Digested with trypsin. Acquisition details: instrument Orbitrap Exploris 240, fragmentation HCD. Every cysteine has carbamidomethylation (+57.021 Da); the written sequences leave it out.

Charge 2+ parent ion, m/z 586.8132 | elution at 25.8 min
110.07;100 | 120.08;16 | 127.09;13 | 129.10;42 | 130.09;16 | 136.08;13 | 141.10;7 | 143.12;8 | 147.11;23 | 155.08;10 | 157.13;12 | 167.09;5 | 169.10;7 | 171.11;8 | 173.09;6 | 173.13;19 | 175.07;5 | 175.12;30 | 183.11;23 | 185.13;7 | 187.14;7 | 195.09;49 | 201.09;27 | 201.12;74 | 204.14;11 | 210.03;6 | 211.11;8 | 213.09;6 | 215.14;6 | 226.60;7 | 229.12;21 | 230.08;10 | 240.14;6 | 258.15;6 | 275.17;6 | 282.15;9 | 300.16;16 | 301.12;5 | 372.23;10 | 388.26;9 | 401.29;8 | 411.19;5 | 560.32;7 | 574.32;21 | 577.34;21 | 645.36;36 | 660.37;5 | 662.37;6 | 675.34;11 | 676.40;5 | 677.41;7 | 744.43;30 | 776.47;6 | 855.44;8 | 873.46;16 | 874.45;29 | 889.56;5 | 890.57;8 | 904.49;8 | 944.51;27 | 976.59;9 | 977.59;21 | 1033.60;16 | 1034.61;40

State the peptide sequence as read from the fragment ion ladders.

The neutral mass is 1171.612 Da for the 2+ precursor at m/z 586.8132.

y ladder as read from the C-terminus, with water plus a proton (19.018) as the base:
y1 147.11: +128.09 = K
y2 275.17: +128.06 = Q
y3 388.26: +113.09 = L/I
y? 574.32: +186.06 = a gap that could be W, or A + D, or E + G
y? 645.36: +71.04 = A
y? 744.43: +99.07 = V
y? 873.46: +129.03 = tentatively E
y? 944.51: +71.05 = A
From the last y ion up to MH+: 228.11 = a gap that could be D + L/I, or E + V, or M + P

b series, N-terminal end first, starting from the mass of a proton (1.007):
b2 229.12: +228.11 = a gap that could be D + L/I, or E + V, or M + P
b3 300.16: +71.04 = A

What the steps support is [gap 228.11]A[gap 129.03]VA[gap 186.06]LQK; they leave the rest open. I and L are not distinguished.

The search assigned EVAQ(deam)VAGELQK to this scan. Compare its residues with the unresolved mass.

228.11: EV, 228.111 by calculation
129.03: Q(deam), 129.043 by calculation
186.06: GE, 186.064 by calculation
Its calculated mass is 1171.608 Da, and the precursor gives 1171.612.

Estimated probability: 99%
Peak identities: 147.11 (y1) | 275.17 (y2) | 388.26 (y3) | 574.32 (y5) | 645.36 (y6) | 744.43 (y7) | 873.46 (y8) | 944.51 (y9) | 229.12 (b2) | 300.16 (b3) | 129.10 (y1-H2O) | 130.09 (y1-NH3) | 258.15 (y2-NH3) | 211.11 (b2-H2O) | 282.15 (b3-H2O) | 411.19 (b4-H2O) | 201.12 (a2)